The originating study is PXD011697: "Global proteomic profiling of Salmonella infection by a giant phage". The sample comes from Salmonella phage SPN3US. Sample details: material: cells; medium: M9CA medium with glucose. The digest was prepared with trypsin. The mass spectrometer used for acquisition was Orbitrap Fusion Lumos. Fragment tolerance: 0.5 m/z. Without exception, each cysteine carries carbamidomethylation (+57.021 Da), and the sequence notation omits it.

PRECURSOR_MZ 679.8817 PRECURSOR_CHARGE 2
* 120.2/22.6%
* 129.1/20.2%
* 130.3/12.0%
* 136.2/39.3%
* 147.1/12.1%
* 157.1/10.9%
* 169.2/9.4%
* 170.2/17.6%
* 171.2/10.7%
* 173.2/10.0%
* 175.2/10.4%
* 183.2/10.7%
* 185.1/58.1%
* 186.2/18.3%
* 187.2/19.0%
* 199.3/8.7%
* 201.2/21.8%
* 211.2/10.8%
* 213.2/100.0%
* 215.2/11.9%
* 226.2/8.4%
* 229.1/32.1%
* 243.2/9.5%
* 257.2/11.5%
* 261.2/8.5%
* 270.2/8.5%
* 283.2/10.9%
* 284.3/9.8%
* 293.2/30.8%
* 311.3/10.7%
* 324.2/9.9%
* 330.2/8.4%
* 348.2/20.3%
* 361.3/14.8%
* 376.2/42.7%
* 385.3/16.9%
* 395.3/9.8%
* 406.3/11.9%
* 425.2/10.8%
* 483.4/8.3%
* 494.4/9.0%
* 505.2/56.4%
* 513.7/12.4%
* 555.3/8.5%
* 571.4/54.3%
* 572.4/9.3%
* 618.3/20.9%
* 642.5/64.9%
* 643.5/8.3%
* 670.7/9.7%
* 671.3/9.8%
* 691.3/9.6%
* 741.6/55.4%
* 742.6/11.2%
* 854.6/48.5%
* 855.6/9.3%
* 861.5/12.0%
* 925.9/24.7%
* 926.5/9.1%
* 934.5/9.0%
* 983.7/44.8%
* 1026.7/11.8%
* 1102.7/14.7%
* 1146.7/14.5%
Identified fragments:
147.1,y1
361.3,y3
571.4,y5
642.5,y6
741.6,y7
854.6,y8
983.7,y9
1146.7,y10
213.2,b2
376.2,b3
505.2,b4
618.3,b5
129.1,y1-H2O
185.1,a2
348.2,a3
136.2,imm. Y
572.4,y5 iso1
643.5,y6 iso1
742.6,y7 iso1
855.6,y8 iso1
Shortlist:
1. [Delta:H(2)C(2)]-DAYELVAPILTK (probable, 85%)
2. something else (outside chance, 15%)
Calculated mass: 1357.7493 Da | Precursor error: -0.3 ppm | Matched intensity: 56% | Bonds covered: 8 of 11 | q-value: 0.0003 | Observed mass: 1357.749 Da | Stretches of unproven order: D1-A2, P8-I9, L10-T11